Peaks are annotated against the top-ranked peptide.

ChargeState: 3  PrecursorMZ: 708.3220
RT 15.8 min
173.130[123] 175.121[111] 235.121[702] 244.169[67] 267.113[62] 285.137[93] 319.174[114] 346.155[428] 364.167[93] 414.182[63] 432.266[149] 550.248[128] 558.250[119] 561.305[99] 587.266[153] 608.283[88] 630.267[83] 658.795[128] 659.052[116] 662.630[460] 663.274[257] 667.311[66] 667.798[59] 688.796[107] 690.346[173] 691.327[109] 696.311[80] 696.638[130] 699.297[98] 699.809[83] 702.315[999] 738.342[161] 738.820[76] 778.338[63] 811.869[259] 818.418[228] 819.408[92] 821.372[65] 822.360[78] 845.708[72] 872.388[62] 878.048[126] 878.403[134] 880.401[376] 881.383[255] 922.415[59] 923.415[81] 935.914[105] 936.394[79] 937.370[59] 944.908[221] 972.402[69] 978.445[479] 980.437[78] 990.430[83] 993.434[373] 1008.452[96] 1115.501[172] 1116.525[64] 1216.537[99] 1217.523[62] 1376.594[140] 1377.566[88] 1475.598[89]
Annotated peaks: y1 = 175.121; b2 = 235.121; internal EH = 267.113; internal HF = 285.137; y3 = 319.174; b3-H2O = 346.155; b3 = 364.167; internal EHF = 414.182; y4 = 432.266; y9^2 = 558.250; y5 = 561.305; y14^3 = 587.266; b5-H2O = 630.267; y16^3 = 662.630; y11^2 = 688.796; y6 = 690.346; prec-H2O^3 = 702.315; y12^2 = 738.342; y13^2 = 811.869; y7 = 818.418; y14^2 = 880.401; y15-H2O^2 = 935.914; y15-NH3^2 = 936.394; y15^2 = 944.908; y8 = 978.445; b8-H2O = 990.430; y16^2 = 993.434; b8 = 1008.452; y9 = 1115.501; y10 = 1216.537; y11 = 1376.594
Peptide: HPEHFVC[+57.0215]THC[+57.0215]QEEIGSR
Estimated probability: 99%
Modified residues: carbamidomethylation on C7 and carbamidomethylation on C10; Monoisotopic mass: 2121.9109 Da; Error: +15.7 ppm; Share of listed intensity explained: 68%; Backbone bonds with an ion: 15 of 16; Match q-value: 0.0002; Organism: Homo sapiens; Observed mass: 2121.944 Da; Stretches of unproven order: G15-S16

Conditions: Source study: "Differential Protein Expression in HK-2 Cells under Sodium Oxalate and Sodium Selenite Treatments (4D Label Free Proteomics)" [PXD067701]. Sample source (organism): Homo sapiens. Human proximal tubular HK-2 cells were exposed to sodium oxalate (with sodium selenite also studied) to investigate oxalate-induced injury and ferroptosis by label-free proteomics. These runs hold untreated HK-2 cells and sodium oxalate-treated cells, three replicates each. Sample conditions: strain: HK-2; material: cells; treatment: sodium oxalate. The peptides come from proteins digested with trypsin. The mass spectrometer used was Q Exactive, with HCD as the fragmentation method.